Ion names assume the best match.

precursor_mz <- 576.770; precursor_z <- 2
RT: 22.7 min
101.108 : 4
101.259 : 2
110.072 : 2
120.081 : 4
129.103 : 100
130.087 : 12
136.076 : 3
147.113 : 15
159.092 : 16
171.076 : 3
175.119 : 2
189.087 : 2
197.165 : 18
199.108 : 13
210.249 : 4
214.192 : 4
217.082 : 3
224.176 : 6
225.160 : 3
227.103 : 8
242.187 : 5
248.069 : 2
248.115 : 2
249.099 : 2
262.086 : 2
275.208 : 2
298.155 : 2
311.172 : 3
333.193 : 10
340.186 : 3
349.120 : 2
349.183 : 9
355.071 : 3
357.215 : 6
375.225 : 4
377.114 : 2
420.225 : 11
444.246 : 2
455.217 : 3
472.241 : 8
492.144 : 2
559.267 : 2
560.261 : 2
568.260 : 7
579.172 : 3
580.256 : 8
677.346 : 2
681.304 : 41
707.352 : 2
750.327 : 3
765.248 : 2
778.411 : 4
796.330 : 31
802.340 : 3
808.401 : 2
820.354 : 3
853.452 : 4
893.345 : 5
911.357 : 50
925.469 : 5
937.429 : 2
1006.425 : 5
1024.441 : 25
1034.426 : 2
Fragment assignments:
147.113 y1 +K
333.193 y2 +W
420.225 y3 +S
580.256 y4 +C(cam)
681.304 y5 +T
796.330 y6 +N(deam)
911.357 y7 +D
1024.441 y8 +I
242.187 b2 +KI
357.215 b3 +D
472.241 b4 +N(deam)
820.354 b7 +TC(cam)S
1006.425 b8 +W
129.103 y1-H2O
130.087 y1-NH3
893.345 y7-H2O
224.176 b2-H2O
225.160 b2-NH3
340.186 b3-NH3
455.217 b4-NH3
802.340 b7-H2O
101.108 a1
214.192 a2
444.246 a4
568.260 p-NH3++
189.087 internal-N(deam)T-CO
217.082 internal-N(deam)T
248.069 internal-C(cam)S
262.086 internal-TC(cam)
349.120 internal-TC(cam)S
377.114 internal-N(deam)TC(cam)
159.092 imm W
Best candidate: KIDN(deam)TC(cam)SWK
Certainty: 0.99
Share of listed intensity explained: 76%; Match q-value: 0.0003; Protein: Peroxiredoxin (cotE, Q18BV5); Position in protein: 225-233; Precursor neutral mass: 1151.525 Da

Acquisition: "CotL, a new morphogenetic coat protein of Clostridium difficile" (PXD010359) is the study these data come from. The sample analysed here came from Clostridioides difficile 630. Sample conditions: strain: 630; material: spores; extract: total spore proteins, urea 8 M. Protein digestion was performed with trypsin. Spectra were recorded on Q Exactive HF using HCD fragmentation.